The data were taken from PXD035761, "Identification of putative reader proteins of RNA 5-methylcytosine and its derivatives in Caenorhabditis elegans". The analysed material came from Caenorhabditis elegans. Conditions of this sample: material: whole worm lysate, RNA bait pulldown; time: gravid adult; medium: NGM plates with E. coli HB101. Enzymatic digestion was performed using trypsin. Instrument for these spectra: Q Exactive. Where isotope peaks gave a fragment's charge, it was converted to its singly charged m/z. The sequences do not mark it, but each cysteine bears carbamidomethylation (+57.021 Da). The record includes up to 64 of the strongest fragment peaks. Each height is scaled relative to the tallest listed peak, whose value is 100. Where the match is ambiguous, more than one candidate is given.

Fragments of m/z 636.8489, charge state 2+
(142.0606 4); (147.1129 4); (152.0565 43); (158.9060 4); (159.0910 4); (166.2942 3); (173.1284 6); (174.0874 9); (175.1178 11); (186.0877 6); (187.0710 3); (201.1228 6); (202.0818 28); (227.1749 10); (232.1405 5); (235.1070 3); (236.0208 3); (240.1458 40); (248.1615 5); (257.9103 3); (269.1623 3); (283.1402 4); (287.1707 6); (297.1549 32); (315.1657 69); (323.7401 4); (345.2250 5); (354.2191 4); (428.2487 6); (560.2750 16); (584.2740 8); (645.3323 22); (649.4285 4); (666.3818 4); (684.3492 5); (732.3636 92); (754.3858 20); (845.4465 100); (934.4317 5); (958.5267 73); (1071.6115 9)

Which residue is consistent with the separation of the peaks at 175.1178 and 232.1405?
A difference of 57.0227 is observed; it matches glycine (G), residue mass 57.0215.

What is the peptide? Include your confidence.
NSILLSGNEIGR
ID confidence: 99%
Other candidates: none in contention

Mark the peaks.
mz,ion
173.13,internal SI-CO
174.09,a2
175.12,y1
201.12,internal SI
202.08,b2
227.17,internal IL
232.14,y2
287.17,a3
297.15,b3-H2O
315.17,b3
345.23,y3
428.25,b4
645.33,y6
732.36,y7
845.45,y8
958.53,y9
1071.61,y10

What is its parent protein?
F-ATPase gamma subunit (CELE_Y69A2AR.18, Q95XJ0), residues 149 to 160.

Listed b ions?
b2, b3 and b4.

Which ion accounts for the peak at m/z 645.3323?
At m/z 645.3323: y6, corresponding to the last 6 residues (GNEIGR), charge 1+.

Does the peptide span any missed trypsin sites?
The peptide contains none.